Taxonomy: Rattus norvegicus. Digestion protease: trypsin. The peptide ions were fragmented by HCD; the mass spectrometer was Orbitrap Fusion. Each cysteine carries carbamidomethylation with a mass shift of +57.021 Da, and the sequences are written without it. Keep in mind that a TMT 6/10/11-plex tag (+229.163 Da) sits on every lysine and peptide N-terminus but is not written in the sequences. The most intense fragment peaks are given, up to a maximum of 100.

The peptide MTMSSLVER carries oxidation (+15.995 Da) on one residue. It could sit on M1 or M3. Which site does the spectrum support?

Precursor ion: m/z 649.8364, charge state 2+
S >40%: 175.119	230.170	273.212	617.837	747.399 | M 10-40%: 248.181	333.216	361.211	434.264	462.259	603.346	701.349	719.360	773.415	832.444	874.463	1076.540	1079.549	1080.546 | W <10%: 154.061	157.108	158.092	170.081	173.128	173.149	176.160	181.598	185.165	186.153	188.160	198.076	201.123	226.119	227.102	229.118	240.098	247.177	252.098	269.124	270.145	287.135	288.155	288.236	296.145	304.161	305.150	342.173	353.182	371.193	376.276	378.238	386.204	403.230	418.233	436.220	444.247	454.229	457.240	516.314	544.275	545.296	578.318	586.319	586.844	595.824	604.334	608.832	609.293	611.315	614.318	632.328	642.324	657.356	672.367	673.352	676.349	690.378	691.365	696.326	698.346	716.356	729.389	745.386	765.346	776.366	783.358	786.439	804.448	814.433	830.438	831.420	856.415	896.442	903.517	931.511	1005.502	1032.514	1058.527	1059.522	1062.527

ion(s): b_1 at 361.211 and b_2 at 462.259 | fits: M3 | does not fit: M1. site: M3 | peptide: MTM(ox)SSLVER.

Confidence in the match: confident
Labelled peaks:
m/z 157.108: y_1-18
m/z 158.092: y_1-17
m/z 175.119: y_1
m/z 230.170: cleaved tag
m/z 270.145: SSL-18 internal
m/z 287.135: y_2-17
m/z 288.155: SSL internal
m/z 304.161: y_2
m/z 333.216: a_1
m/z 361.211: b_1
m/z 386.204: y_3-17
m/z 403.230: y_3
m/z 434.264: a_2
m/z 444.247: b_2-18
m/z 462.259: b_2
m/z 516.314: y_4
m/z 545.296: b_3-64
m/z 586.319: y_5-17
m/z 603.346: y_5
m/z 609.293: b_3
m/z 617.837: parent-64(2+)
m/z 632.328: b_4-64
m/z 672.367: y_6-18
m/z 673.352: y_6-17
m/z 690.378: y_6
m/z 696.326: b_4
m/z 719.360: b_5-64
m/z 765.346: b_5-18
m/z 773.415: y_7-64
m/z 783.358: b_5
m/z 832.444: b_6-64
m/z 874.463: y_8-64
m/z 896.442: b_6
m/z 931.511: b_7-64